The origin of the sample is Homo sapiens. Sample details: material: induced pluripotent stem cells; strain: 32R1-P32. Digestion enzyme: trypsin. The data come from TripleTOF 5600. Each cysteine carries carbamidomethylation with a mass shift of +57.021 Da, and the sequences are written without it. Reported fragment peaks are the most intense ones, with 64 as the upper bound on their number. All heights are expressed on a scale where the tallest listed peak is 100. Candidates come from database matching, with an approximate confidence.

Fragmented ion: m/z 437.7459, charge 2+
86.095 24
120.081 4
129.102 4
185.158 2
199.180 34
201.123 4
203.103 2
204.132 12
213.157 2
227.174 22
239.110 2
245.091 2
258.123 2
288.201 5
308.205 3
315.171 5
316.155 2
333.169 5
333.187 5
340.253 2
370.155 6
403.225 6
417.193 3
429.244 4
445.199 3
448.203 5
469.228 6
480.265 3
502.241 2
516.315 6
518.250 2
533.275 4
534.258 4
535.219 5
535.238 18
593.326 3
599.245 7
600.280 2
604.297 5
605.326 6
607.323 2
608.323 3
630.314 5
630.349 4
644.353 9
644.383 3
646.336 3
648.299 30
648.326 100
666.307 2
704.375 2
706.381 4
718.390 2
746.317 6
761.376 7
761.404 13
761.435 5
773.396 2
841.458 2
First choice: IILSDEGK, 0.99
Mods: none; Bond coverage: 5 of 7; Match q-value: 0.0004; Order not shown by the fragments: D5-E6, G7-K8
Peaks accounted for:
86.095  L/I immonium
129.102  y1-H2O
199.180  a2
201.123  int LS
204.132  y2
227.174  b2
315.171  y3-H2O
316.155  y3-NH3
340.253  b3
448.203  y4
535.238  y5
630.314  y6-H2O
648.326  y6
761.404  y7